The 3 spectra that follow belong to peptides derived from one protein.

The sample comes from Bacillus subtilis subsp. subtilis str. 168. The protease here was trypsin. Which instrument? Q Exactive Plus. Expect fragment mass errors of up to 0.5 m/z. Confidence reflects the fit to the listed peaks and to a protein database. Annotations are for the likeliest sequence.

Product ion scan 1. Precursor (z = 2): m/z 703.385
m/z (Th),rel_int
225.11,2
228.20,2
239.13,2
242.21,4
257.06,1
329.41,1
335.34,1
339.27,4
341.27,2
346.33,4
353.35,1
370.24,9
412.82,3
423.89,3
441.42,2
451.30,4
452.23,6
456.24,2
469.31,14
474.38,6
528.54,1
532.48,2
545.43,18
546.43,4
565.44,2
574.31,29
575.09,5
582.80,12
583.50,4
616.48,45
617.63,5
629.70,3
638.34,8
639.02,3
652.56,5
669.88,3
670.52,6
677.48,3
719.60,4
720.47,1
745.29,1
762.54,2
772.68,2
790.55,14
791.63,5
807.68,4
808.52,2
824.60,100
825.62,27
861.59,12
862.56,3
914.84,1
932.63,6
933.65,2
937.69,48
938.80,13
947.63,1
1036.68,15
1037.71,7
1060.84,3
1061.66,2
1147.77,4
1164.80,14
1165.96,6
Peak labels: 346.33 y3 | 474.38 y4 | 545.43 y5 | 616.48 y6 | 824.60 y8 | 412.82 y8 2+ | 937.69 y9 | 1036.68 y10 | 1164.80 y11 | 582.80 y11 2+ | 242.21 b2 | 370.24 b3 | 469.31 b4 | 719.60 b6 | 790.55 b7 | 861.59 b8 | 932.63 b9 | 1060.84 b10 | 670.52 y7-NH3 | 1147.77 y11-NH3 | 225.11 b2-NH3 | 353.35 b3-NH3 | 451.30 b4-H2O | 452.23 b4-NH3 | 565.44 b5-NH3 | 762.54 a7 | 546.43 y5 isotope | 617.63 y6 isotope | 720.47 b6 isotope | 791.63 b7 isotope | 825.62 y8 isotope | 862.56 b8 isotope | 933.65 b9 isotope | 938.80 y9 isotope | 1037.71 y10 isotope | 1061.66 b10 isotope | 1165.96 y11 isotope
Proposed peptide: IQQVIHAAAQNGR
Conf.: confident, 99%
Next best: none in contention

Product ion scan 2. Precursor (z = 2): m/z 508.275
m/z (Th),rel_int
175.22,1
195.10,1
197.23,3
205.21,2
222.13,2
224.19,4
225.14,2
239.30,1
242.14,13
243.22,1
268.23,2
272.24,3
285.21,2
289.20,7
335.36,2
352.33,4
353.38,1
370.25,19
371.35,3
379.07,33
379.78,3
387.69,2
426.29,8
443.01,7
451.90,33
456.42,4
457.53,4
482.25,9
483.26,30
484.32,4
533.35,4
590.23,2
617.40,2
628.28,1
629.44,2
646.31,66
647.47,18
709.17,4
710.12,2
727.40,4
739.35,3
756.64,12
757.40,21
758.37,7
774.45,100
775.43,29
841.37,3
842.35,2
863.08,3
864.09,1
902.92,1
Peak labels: 289.20 y2 | 426.29 y3 | 483.26 y4 | 646.31 y5 | 774.45 y6 | 387.69 y6 2+ | 451.90 y7 2+ | 370.25 b3 | 533.35 b4 | 727.40 b6 | 841.37 b7 | 272.24 y2-NH3 | 757.40 y6-NH3 | 224.19 b2-H2O | 352.33 b3-H2O | 242.14 b2 or y4 2+ | 371.35 b3 isotope | 484.32 y4 isotope | 647.47 y5 isotope | 758.37 y6-NH3 isotope | 775.43 y6 isotope | 842.35 b7 isotope
Proposed peptide: LKQYGHNR
Conf.: confident, 99%
Next best: none in contention

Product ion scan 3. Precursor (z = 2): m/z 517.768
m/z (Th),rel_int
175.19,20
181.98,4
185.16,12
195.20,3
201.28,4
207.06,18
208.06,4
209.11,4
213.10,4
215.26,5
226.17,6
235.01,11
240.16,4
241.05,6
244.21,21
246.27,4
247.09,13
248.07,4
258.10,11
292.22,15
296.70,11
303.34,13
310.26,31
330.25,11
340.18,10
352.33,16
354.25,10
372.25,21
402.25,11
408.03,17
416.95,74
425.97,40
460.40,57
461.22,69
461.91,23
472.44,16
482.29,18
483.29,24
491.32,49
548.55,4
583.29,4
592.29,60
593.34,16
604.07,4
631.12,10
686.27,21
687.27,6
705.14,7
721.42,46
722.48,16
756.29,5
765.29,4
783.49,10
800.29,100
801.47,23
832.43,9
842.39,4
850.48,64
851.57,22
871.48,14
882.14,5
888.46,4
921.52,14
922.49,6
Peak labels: 175.19 y1 | 303.34 y2 | 491.32 y4 | 246.27 y4 2+ | 592.29 y5 | 296.70 y5 2+ | 721.42 y6 | 850.48 y7 | 425.97 y7 2+ | 921.52 y8 | 461.22 y8 2+ | 185.16 b2 | 416.95 y7-H2O 2+ | 583.29 b6-H2O | 842.39 b8-H2O | 832.43 y7-H2O or a8 | 593.34 y5 isotope | 722.48 y6 isotope | 851.57 y7 isotope | 922.49 y8 isotope
Proposed peptide: IAEETGMKR
Conf.: confident, 99%
Next best: none in contention

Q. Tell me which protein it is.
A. Ribonuclease J2 (rnjB, O31760).

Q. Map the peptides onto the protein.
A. LKQYGHNR (108-115), IQQVIHAAAQNGR (239-251), IAEETGMKR (402-410).

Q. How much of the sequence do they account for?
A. That is 30 of 555 residues, so 5%.